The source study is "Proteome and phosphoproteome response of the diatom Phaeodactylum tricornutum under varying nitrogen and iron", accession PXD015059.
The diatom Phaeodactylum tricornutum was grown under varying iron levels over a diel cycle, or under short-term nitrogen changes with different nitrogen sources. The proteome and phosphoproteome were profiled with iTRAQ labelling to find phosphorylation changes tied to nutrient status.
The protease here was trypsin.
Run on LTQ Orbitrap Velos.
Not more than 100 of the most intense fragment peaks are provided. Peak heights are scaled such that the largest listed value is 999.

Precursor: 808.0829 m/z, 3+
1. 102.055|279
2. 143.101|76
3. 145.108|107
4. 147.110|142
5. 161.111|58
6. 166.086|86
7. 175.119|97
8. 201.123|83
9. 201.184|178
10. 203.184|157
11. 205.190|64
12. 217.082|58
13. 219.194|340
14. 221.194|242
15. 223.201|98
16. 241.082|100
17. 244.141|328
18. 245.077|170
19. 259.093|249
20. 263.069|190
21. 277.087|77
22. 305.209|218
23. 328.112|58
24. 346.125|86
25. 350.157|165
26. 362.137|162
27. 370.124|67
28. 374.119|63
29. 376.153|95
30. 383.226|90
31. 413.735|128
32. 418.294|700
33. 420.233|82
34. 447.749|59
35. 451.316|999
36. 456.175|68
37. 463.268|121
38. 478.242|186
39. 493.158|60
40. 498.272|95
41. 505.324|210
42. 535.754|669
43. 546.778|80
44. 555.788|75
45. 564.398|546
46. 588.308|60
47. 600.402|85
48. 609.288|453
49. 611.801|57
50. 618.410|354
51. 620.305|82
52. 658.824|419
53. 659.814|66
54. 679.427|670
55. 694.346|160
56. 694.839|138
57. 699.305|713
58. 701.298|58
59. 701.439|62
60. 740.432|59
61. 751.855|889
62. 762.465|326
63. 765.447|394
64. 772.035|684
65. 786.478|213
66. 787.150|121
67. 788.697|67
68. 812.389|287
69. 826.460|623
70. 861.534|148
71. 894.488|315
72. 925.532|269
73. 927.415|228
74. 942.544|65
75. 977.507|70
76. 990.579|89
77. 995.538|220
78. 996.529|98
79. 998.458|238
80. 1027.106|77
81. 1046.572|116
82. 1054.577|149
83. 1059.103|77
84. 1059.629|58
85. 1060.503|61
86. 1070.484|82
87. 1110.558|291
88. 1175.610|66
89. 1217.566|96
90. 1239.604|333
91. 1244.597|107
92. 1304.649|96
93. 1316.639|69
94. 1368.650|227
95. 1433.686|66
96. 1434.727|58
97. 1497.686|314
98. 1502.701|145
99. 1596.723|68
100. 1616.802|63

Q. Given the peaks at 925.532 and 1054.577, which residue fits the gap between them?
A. Measured gap 129.045 versus residue mass 129.043: a match to glutamate (E).

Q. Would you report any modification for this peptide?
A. Yes, the peptide bears an iTRAQ 8-plex tag on the N-terminus, oxidation on M4, oxidation on M12 and an iTRAQ 8-plex tag on K15.

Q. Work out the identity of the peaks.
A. y(1) = 451.316, y(2) = 564.398, y(3) = 679.427, y(4) = 826.460, y(4)²⁺ = 413.735, y(5) = 925.532, y(5)²⁺ = 463.268, y(6) = 1054.577, b(1) = 418.294, b(2) = 505.324, b(3) = 618.410, b(4) = 765.447, b(5) = 894.488, b(6) = 995.538, b(7) = 1110.558, b(8) = 1239.604, b(9) = 1368.650, b(10) = 1497.686, y(4)-CH4SO = 762.465, y(5)-CH4SO = 861.534, y(6)-CH4SO = 990.579, b(3)-H2O = 600.402, b(8)-CH4SO = 1175.610, b(9)-CH4SO = 1304.649, b(10)-CH4SO = 1433.686, int ETD-H2O = 328.112, int ETD = 346.125, int VM[+15.9949]D = 362.137, int DEE = 374.119, int EVM[+15.9949] = 376.153, int M[+15.9949]ETD = 493.158, immonium E = 102.055, tag ion = 305.209

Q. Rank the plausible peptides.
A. [+304.2054]-LSLM[+15.9949]ETDEEEVM[+15.9949]DLK[+304.2054]
ID confidence: secure

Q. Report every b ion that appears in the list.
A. b1, b2, b3, b4, b5, b6, b7, b8, b9 and b10.

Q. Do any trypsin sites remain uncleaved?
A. No.

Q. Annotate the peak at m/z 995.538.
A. The signal at m/z 995.538 is annotated b(6): the first 6 residues (LSLMET), charge 1+.